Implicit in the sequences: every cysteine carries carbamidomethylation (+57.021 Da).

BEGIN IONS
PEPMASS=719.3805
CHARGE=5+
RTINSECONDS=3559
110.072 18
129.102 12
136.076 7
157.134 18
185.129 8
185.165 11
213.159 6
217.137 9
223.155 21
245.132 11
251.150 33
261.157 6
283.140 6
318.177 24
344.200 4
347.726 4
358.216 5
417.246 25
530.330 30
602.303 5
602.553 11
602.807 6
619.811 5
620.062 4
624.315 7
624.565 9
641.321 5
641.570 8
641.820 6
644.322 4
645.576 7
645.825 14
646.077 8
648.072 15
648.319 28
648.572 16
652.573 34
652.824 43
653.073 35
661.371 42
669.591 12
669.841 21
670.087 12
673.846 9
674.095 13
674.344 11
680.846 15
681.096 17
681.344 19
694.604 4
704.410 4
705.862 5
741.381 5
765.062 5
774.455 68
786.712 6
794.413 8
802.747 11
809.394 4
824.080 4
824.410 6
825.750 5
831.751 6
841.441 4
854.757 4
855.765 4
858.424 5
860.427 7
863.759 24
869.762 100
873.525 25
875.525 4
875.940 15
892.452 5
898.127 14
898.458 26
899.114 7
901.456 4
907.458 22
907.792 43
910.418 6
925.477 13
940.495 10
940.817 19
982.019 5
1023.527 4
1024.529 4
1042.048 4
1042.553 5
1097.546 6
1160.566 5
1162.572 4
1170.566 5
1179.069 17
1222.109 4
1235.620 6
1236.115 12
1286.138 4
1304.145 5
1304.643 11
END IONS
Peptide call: HLTYENVERWLKELRDHADSNIVIMLVGNK (confidence 90%)
PTMs: none
Elemental formula: C159H254N46O47S
Theoretical neutral mass: 3591.8620 Da
Cleavages seen: 12 of 29
Neutral mass: 3591.866 Da
Annotated peaks:
110.07: immonium H
129.10: y1-H2O
136.08: immonium Y
223.16: a2
251.15: b2
261.16: y2
318.18: y3
344.20: internal VIM
358.22: internal IML
417.25: y4
530.33: y5
661.37: y6
774.46: y7
802.75: b19+++
831.75: b20+++
869.76: b21+++
873.53: y8
907.46: b22+++
907.79: b22+++ isotope
1042.05: b16++
1042.55: b16++ isotope
1304.15: b21++
1304.64: b21++ isotope

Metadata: The sample was taken from Homo sapiens. Cleaved with trypsin. The peptide ions were fragmented by HCD.